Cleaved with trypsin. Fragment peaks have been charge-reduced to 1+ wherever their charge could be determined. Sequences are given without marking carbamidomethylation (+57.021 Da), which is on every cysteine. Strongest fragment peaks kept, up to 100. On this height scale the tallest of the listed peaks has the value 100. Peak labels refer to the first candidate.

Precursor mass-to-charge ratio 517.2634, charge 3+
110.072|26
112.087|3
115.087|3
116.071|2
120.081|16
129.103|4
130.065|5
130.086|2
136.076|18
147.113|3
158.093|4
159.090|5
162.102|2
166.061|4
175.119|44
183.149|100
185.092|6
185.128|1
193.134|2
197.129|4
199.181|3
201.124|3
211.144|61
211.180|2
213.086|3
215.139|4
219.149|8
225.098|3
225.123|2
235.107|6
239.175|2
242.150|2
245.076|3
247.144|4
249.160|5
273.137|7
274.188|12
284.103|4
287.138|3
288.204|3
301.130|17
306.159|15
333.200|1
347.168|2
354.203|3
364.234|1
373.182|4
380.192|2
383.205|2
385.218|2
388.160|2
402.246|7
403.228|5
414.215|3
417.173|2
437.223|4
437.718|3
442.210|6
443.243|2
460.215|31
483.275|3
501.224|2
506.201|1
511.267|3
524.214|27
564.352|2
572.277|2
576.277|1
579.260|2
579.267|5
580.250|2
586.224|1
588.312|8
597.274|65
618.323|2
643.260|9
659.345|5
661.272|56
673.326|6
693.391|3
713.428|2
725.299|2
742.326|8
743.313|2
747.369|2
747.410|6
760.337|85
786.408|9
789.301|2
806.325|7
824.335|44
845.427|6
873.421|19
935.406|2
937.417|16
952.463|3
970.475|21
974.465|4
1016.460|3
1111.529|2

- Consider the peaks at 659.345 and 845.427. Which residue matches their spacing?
  Between the peaks lies a gap of 186.082, matching tryptophan (W), for which the residue mass is 186.079.

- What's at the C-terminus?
  R (arginine).

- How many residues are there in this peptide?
  Residue count: 13.

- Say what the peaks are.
  175.119  y1+
110.072  immonium H
873.421  b7-H2O+
588.312  y5+
402.246  y3+
845.427  y7+
185.092  a2+
659.345  y6+
159.090  immonium W
158.093  y1-NH3+
974.465  y8+
414.215  y7-H2O++
213.086  b2+
112.087  immonium R-NH3
1111.529  y9+
385.218  y3-NH3+

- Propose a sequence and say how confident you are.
  DPLLHEWAADLNR 98%

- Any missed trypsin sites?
  There are none.

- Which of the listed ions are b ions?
  b2.